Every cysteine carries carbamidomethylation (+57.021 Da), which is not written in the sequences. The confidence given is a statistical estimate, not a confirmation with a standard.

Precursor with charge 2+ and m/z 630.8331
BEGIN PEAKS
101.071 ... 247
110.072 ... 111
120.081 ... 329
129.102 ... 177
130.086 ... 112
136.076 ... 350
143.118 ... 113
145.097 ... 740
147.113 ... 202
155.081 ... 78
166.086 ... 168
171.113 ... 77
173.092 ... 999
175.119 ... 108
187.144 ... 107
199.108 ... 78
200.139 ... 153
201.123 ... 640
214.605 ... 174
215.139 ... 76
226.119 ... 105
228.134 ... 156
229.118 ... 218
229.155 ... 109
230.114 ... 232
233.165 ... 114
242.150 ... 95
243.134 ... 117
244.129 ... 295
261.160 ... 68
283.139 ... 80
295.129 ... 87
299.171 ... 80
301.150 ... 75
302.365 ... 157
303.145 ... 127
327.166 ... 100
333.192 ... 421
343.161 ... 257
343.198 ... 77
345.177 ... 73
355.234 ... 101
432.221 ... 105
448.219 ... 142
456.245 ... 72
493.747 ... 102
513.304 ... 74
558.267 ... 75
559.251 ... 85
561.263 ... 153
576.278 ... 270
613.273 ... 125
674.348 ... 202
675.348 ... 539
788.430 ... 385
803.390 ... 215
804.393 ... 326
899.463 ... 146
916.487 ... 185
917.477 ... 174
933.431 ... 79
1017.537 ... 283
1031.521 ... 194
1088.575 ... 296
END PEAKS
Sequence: TAATQLVQDWK, probability 0.99
Modified residues: none; Formula: C56H89N15O18; Error: +0.5 ppm; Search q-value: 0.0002; Precursor neutral mass: 1259.652 Da; Peptide ends: one end was not made by the enzyme; Order not shown by the fragments: T1-A2
Peak identities: 101.071: immonium Q, 129.102: y1-18, 130.086: y1-17, 145.097: a2, 147.113: y1, 155.081: b2-18, 173.092: b2, 200.139: internal-VQ-28, 226.119: b3-18, 228.134: internal-VQ, 230.114: internal-TQ, 242.150: internal-QL, 244.129: b3, 283.139: internal-ATQ-18, 301.150: internal-ATQ, 327.166: b4-18, 333.192: y2, 343.161: internal-VQD, 343.198: internal-TQL, 345.177: b4, 448.219: y3, 456.245: internal-LVQD, 558.267: y4-18, 559.251: y4-17, 576.278: y4, 675.348: y5, 788.430: y6, 899.463: y7-17, 916.487: y7, 1017.537: y8, 1088.575: y9

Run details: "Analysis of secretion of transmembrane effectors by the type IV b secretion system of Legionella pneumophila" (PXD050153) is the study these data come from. This one is from Legionella pneumophila. The peptides result from digestion with trypsin. MS2 spectra: HCD, acquired on Q Exactive.